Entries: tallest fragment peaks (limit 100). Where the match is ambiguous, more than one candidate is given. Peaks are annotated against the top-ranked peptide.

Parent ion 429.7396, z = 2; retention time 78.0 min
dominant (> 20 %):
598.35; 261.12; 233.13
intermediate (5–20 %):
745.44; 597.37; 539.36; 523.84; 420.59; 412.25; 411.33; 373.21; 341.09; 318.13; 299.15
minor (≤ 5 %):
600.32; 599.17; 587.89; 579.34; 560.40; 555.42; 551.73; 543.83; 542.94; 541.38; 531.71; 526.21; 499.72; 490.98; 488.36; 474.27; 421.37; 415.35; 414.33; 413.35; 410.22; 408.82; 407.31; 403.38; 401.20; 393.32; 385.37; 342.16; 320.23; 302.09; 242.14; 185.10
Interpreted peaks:
185.10  y(1)+ +R[+10.0083]
299.15  y(2)+ +N
541.38  y(4)+ +LE
598.35  y(5)+ +G
745.44  y(6)+ +F
373.21  y(6)++
261.12  b(2)+ +IF
318.13  b(3)+ +G
410.22  y(3)-H2O+
233.13  a(2)+
420.59  prec-H2O++
599.17  y(5)+ 13C
Proposed sequence: IFGLENR[+10.0083]
Estimated probability: 0.99
PTMs: a heavy SILAC label on R7; Explained intensity: 69%; Protein match: Cmp binding factor 1 (NWMN_1734, A0A0H3KHB0); Position in protein: 298-304; Protein's organism: Staphylococcus aureus; Observed mass: 857.465 Da

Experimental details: The sample derives from Staphylococcus aureus subsp. aureus str. Newman. Enzyme: trypsin. The method of fragmentation was CID. Fragments were measured at unit resolution, so match them within 0.5 m/z.